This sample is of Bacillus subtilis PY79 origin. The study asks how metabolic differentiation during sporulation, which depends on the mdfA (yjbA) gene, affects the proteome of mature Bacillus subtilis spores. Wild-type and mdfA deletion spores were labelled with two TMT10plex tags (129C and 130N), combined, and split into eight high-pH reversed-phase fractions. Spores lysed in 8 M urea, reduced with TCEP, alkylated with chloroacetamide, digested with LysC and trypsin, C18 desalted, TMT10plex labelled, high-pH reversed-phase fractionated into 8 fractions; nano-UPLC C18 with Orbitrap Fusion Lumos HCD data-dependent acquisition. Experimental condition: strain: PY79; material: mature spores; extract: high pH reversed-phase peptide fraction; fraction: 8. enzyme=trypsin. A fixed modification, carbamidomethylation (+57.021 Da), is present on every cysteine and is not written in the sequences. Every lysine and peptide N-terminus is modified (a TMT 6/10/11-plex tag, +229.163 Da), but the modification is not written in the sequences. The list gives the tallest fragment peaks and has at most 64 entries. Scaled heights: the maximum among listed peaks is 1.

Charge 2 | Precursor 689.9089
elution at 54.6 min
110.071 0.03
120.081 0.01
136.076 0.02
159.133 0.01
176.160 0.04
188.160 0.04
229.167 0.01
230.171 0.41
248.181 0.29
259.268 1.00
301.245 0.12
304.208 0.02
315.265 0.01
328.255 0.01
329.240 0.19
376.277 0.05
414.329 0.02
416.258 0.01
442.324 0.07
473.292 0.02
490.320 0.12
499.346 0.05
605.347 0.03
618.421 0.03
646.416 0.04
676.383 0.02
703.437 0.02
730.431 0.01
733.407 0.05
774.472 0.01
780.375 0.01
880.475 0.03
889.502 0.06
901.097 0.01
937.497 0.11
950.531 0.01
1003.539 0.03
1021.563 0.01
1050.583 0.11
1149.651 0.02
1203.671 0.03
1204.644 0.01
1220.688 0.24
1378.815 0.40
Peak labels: 120.081 imm. F; 230.171 intact tag; 301.245 a1; 329.240 b1; 376.277 y1; 414.329 a2; 442.324 b2; 473.292 y2-NH3; 490.320 y2; 499.346 b3; 605.347 y3; 618.421 a4; 646.416 b4; 676.383 y4; 703.437 b5; 733.407 y5; 774.472 b6; 880.475 y6; 889.502 b7; 937.497 y7; 1003.539 b8; 1050.583 y8; 1378.815 prec
Best match: VIGFGADNK
How sure: 0.99
Mods: only the fixed ones
Molecular formula: C57[13C]8H105N13[15N]2O17
Monoisotopic mass: 1377.8022 Da
Mass error: +0.8 ppm
Explained intensity: 52%
Bond coverage: 8 of 8
Protein match: ATP-dependent Clp protease ATP-binding subunit ClpX (clpX, P50866)
Protein positions: 263-271
Protein's organism: Bacillus subtilis
Observed mass: 1377.803 Da
Residues the ladder does not order: none